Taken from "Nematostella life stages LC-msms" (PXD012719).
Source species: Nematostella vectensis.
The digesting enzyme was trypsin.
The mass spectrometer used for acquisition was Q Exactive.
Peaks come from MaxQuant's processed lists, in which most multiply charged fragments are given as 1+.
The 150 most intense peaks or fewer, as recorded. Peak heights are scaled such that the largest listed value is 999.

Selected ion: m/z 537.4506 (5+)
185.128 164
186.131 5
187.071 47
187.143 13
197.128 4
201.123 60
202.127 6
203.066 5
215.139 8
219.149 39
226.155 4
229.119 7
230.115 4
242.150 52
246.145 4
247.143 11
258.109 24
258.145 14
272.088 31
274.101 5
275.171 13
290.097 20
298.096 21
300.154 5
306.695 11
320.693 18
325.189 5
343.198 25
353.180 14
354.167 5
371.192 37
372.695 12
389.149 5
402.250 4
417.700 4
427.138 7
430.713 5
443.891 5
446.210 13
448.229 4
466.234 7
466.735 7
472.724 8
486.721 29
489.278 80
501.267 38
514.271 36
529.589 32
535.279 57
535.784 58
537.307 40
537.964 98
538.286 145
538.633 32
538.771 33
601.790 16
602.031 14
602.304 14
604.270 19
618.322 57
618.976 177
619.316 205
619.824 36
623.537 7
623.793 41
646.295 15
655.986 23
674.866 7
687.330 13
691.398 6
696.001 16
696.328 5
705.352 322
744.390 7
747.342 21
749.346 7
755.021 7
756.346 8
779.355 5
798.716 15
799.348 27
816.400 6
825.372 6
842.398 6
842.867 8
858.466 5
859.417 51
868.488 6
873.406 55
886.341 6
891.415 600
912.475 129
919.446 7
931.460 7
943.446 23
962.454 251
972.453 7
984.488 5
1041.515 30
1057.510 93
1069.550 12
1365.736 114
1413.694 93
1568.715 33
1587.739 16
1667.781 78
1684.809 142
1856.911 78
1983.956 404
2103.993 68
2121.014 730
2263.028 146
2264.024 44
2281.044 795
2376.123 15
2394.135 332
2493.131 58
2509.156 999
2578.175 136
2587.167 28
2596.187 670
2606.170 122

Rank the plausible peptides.
SSDLC[+57.0215]HEGIVGDRSEENRQPQNR
Conf.: firm, 99%

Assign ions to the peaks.
514.271 y4; 912.475 y7; 1041.515 y8; 1413.694 y11; 1684.809 y14; 618.976 y16+++; 1983.956 y17; 2121.014 y18; 2281.044 y19; 2394.135 y20; 798.716 y20+++; 2596.187 y22; 290.097 b3; 886.341 b8; 756.346 b20+++; 448.229 y7-NH3++; 1568.715 y13-NH3; 1667.781 y14-NH3; 919.446 y16-NH3++; 2103.993 y18-NH3; 2263.028 y19-H2O; 2376.123 y20-H2O; 2578.175 y22-H2O; 272.088 b3-H2O; 187.071 internal-EG; 201.123 internal-DL-CO; 203.066 internal-SD; 229.119 internal-DL; 298.096 internal-C[+57.0215]H; 300.154 internal-EGI; 389.149 internal-DLC[+57.0215]; 427.138 internal-C[+57.0215]HE; 202.127 internal-DL-CO isotope; 619.316 y16+++ isotope; 2264.024 y19-H2O isotope

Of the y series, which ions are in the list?
y4, y7, y8, y11, y14, y16, y17, y18, y19, y20 and y22.

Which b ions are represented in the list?
b3, b8 and b20.